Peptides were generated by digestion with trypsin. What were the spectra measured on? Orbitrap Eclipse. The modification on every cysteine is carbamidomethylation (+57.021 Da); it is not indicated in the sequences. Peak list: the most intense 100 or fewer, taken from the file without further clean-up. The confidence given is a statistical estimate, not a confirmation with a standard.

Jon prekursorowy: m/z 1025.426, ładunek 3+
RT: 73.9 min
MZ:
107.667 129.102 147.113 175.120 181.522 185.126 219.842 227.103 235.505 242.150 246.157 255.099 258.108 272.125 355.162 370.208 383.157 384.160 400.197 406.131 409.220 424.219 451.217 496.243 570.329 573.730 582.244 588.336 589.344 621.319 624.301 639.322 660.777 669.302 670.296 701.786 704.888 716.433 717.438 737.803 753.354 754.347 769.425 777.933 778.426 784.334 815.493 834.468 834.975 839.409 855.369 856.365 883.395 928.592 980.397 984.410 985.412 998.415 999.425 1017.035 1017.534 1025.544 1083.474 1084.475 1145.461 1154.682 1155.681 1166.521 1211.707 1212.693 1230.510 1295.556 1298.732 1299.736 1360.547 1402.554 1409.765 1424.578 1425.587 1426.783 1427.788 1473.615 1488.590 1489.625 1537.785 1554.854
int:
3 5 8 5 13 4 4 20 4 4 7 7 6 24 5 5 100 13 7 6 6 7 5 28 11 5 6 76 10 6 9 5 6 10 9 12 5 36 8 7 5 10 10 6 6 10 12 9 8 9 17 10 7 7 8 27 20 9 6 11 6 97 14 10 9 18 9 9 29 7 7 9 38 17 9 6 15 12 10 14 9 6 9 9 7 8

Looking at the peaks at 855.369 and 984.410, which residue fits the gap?
Peak-to-peak difference 129.041; matches glutamate (E), residue mass 129.043.

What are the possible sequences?
EGGRPAADEDM(ox)QEALEEM(ox)VEADEMYAR
Match probability: 99%

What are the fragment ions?
175.120 [y1 +R], 246.157 [y2 +A], 409.220 [y3 +Y], 669.302 [y5 +EM], 784.334 [y6 +D], 855.369 [y7 +A], 984.410 [y8 +E], 1083.474 [y9 +V], 1230.510 [y10 +M(ox)], 1488.590 [y12 +EE], 400.197 [b4], 639.322 [b7 +PAA], 754.347 [b8 +D], 883.395 [b9 +E], 998.415 [b10 +D], 1145.461 [b11 +M(ox)], 1402.554 [b13 +QE], 701.786 [b13^2+], 1473.615 [b14 +A], 1166.521 [y10-64], 1295.556 [y11-64], 621.319 [b7-18], 980.397 [b10-18], 258.108 [internal AAD], 355.162 [internal PAAD], 406.131 [internal EEM(ox)], 985.412 [y8 M+1], 999.425 [b10 M+1], 1084.475 [y9 M+1]